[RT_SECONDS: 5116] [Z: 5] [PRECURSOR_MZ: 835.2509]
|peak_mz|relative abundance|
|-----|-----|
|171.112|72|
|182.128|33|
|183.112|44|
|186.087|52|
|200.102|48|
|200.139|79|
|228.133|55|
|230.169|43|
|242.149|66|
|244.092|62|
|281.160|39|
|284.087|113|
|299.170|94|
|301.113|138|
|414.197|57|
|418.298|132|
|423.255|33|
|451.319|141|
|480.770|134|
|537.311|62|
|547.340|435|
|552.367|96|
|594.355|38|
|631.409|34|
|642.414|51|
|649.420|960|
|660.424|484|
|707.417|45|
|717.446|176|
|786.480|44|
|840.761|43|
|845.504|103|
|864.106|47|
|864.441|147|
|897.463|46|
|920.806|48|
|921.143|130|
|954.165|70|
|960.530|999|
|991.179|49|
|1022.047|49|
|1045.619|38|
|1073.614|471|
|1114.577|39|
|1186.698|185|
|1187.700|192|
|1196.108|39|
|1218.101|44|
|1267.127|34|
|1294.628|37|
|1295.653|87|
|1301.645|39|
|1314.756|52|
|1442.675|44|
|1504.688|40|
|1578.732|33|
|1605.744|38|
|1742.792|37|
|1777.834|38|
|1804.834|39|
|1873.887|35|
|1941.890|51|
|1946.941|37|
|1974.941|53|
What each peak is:
* 451.319 = y1 +K(tmtpro)
* 552.367 = y2 +T
* 649.420 = y3 +P
* 786.480 = y4 +H
* 418.298 = b1 +(tmtpro)-L
* 547.340 = b2 +E
* 660.424 = b3 +I
* 717.446 = b4 +G
* 845.504 = b5 +Q
* 960.530 = b6 +D
* 1073.614 = b7 +L
* 1186.698 = b8 +I
* 1314.756 = b9 +Q
* 631.409 = y3-H2O
* 642.414 = b3-H2O
* 1045.619 = a7
* 171.112 = internal-IG
* 186.087 = internal-GQ
* 200.102 = internal-AQ
* 200.139 = internal-QV-CO
* 228.133 = internal-QV
* 242.149 = internal-IQ
* 244.092 = internal-QD
* 299.170 = internal-IGQ
* 301.113 = internal-GQD
* 414.197 = internal-IGQD
* 1187.700 = b8 M+1
Best candidate: (tmtpro)-LEIGQDLIQVAVAQYADTVRPEFYFNTHPTK(tmtpro) 90%
PTMs: a TMTpro tag on the N-terminus and a TMTpro tag on K31
Formula: C179[13C]14H297N43[15N]4O55
Theoretical neutral mass: 4171.2239 Da
Explained intensity: 73%
Backbone bonds with an ion: 13 of 30
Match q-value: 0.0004
Species: Homo sapiens
Observed mass: 4171.218 Da

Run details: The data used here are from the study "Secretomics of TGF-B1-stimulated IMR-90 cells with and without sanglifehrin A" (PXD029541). Origin (species): Homo sapiens. Conditions of this sample: strain: IMR-90; material: lung fibroblast culture supernatant (secretome); method: TMT multiplexed, Orbitrap Fusion Lumos; extract: tryptic peptides. The peptides come from proteins digested with trypsin.